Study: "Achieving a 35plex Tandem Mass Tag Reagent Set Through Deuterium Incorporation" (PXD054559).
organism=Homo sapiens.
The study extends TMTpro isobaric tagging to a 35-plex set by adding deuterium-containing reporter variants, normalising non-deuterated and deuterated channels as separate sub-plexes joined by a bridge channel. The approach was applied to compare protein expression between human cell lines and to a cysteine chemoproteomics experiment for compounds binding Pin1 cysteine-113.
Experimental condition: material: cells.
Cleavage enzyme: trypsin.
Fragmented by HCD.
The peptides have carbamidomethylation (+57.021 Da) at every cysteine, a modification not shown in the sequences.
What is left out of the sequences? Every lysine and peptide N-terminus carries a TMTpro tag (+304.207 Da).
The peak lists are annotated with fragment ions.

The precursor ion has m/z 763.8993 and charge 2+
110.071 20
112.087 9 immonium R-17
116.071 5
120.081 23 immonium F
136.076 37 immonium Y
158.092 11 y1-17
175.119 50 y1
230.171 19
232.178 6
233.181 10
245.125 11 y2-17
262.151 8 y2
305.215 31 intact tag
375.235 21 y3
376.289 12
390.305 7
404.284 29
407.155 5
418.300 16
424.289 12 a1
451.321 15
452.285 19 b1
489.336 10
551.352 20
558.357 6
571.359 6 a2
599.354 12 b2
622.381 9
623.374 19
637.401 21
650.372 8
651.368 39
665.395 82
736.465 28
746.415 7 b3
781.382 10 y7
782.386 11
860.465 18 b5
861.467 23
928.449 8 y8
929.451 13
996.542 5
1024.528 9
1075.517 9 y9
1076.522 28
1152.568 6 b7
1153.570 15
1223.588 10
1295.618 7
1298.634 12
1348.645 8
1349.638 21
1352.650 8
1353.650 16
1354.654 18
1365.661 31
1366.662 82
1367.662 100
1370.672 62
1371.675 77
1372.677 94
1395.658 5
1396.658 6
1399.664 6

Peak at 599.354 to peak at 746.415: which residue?
That is a gap of 147.061, so it matches phenylalanine (F) (residue mass 147.068).

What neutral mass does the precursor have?
Take the m/z, subtract 1.00728, multiply what remains by 2, and you get 1525.784 Da.

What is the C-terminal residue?
Arginine, i.e. R.

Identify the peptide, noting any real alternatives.
FFFGGYELSR (99%)

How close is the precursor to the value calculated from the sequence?
Calculation gives m/z 763.9018, hence an error of -3.2 ppm.